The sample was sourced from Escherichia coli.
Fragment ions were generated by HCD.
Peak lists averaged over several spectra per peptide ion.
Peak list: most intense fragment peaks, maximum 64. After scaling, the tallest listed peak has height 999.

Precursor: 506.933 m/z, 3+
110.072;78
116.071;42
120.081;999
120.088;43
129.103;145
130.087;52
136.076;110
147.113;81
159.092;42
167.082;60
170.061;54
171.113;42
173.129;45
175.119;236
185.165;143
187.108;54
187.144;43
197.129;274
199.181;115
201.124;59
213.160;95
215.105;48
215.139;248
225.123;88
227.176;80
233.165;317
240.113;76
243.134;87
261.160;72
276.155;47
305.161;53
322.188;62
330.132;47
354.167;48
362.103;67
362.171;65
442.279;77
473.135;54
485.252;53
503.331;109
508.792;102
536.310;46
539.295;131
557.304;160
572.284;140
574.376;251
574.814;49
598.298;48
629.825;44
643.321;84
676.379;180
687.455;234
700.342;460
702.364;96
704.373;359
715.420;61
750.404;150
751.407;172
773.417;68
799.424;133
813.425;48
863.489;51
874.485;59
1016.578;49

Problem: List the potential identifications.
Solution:
1) ELEMDDVIASLKR (confident)

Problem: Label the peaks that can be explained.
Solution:
* 175.12 = y1
* 503.33 = y4
* 574.38 = y5
* 687.46 = y6
* 1016.58 = y9
* 508.79 = y9++
* 243.13 = b2
* 442.28 = y8-H2O++
* 629.83 = y11-H2O++
* 225.12 = b2-H2O
* 354.17 = b3-H2O
* 215.14 = a2
* 330.13 = int DDV
* 362.10 = int MDD